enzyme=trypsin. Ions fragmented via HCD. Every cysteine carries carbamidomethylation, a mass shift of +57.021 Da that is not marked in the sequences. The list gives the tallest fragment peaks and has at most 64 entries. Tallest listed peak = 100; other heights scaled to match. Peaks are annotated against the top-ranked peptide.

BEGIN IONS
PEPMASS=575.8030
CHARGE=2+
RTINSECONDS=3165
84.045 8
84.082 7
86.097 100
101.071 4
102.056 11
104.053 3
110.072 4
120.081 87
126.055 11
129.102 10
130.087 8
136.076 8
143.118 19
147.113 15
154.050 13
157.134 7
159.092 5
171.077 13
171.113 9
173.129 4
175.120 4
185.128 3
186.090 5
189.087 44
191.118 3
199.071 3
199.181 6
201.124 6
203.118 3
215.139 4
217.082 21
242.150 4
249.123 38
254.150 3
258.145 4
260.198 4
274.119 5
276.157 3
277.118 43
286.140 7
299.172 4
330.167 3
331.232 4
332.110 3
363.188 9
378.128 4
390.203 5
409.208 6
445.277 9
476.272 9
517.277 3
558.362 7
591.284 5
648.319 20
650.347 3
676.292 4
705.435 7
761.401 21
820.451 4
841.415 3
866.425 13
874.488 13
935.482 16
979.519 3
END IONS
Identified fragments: 84.045 -> imm E-H2O, 84.082 -> imm K-NH3, 86.097 -> imm L/I, 102.056 -> imm E, 120.081 -> imm F, 129.102 -> y1-H2O+, 130.087 -> y1-NH3+, 143.118 -> internal LG-CO, 147.113 -> y1+, 171.113 -> internal LG, 173.129 -> internal LS-CO, 201.124 -> internal LS, 249.123 -> a2+, 258.145 -> y2-H2O+, 276.157 -> y2+, 277.118 -> b2+, 286.140 -> internal LGD, 330.167 -> internal LSE, 363.188 -> y3+, 390.203 -> b3+, 476.272 -> y4+, 648.319 -> y6+, 761.401 -> y7+, 874.488 -> y8+
Interpretation: FEILGDLSEK
Assignment confidence: 0.99
Other contenders: none found
Modifications: none
Formula: C52H83N11O18
Theoretical neutral mass: 1149.5918 Da
Explained intensity: 62%
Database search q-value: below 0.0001
Probable co-eluting peptide: SEDDFLNALK (2+, m/z 576.28): 217.082 -> b2+, 260.198 -> y2+, 331.232 -> y3+, 332.110 -> b3+, 445.277 -> y4+, 558.362 -> y5+, 820.451 -> y7+, 935.482 -> y8+